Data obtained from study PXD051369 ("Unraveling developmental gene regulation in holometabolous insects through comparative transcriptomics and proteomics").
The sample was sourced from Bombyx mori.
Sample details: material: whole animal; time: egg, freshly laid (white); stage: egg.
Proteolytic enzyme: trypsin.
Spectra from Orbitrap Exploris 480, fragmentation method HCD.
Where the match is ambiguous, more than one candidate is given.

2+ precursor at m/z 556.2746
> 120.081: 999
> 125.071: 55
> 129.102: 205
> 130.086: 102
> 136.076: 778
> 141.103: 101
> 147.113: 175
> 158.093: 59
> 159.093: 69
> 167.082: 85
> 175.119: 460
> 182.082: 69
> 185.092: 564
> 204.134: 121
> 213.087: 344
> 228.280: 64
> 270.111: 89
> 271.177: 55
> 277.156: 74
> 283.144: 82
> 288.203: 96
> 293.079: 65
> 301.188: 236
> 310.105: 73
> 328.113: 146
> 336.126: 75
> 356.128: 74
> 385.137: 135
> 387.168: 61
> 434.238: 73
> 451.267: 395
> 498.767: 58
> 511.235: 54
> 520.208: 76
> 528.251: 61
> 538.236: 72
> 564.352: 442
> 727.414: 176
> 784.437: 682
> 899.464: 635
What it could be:
1. DPDGYIYLR | 99%
Mods: none
Chemical formula: C51H74N12O16
Precursor mass error: +0.1 ppm
Bonds covered: 8 of 8
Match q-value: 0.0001
Observed mass: 1110.535 Da
Ions assigned:
136.08 Y immonium
158.09 y1-NH3
175.12 y1
185.09 a2
213.09 b2
270.11 int PDG
271.18 y2-NH3
277.16 int YI
288.20 y2
310.11 b3-H2O
328.11 b3
385.14 b4
434.24 y3-NH3
451.27 y3
498.77 y8++
564.35 y4
727.41 y5
784.44 y6
899.46 y7